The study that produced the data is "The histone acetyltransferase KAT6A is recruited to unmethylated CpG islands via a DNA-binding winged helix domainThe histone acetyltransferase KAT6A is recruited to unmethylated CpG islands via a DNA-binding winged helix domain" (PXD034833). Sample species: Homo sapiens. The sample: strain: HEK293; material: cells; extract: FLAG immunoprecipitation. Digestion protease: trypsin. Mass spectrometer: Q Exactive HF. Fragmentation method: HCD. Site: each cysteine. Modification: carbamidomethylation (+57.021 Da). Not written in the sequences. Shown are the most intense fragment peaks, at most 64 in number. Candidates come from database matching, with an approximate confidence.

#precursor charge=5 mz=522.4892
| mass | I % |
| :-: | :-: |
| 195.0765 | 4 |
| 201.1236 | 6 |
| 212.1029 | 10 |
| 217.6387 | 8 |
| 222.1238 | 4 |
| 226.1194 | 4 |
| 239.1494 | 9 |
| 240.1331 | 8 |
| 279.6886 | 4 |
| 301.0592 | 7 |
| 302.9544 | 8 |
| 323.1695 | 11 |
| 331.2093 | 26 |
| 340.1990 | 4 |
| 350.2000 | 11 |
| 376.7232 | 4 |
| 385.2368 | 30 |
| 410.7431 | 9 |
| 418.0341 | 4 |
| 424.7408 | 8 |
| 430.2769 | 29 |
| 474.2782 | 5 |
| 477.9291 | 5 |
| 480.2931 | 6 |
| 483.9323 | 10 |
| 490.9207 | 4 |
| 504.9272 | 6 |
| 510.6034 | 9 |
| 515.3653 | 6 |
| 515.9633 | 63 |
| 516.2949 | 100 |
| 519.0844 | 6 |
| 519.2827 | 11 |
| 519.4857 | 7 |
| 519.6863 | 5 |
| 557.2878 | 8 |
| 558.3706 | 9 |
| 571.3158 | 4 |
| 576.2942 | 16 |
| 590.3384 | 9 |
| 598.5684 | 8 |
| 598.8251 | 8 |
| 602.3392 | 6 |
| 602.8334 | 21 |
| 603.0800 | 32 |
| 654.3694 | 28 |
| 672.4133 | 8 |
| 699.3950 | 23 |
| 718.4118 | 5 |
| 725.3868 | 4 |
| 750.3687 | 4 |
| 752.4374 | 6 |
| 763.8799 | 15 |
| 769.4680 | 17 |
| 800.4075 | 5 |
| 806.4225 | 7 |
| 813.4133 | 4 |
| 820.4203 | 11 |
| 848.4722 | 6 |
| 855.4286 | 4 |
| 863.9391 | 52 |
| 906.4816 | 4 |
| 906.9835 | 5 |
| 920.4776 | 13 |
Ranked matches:
- TVKRPAEDTDRETVAGIPNKVGVR | 90%
Formula: C110H190N36O37
Calculated mass: 2607.4093 Da
Precursor error: +0.1 ppm
Precursor neutral mass: 2607.410 Da
Order taken from the database: T1-V2, K3-D8, T9-T13, V14-G16, G22-R24
Peak annotations:
863.9391 → b16++
385.2368 → y7++
430.2769 → y4
331.2093 → y3
769.4680 → y7
576.2942 → b16+++
920.4776 → b17++
519.2827 → precursor-NH3^5 isotope
558.3706 → y5
672.4133 → y6
519.4857 → precursor-NH3^5 2nd isotope
519.0844 → precursor-NH3^5
752.4374 → y7-NH3
201.1236 → b2
519.6863 → precursor-NH3^5 3rd isotope
855.4286 → b16-NH3++
340.1990 → int(PNK)
376.7232 → y7-NH3++
750.3687 → b13++
571.3158 → y16+++
279.6886 → y5++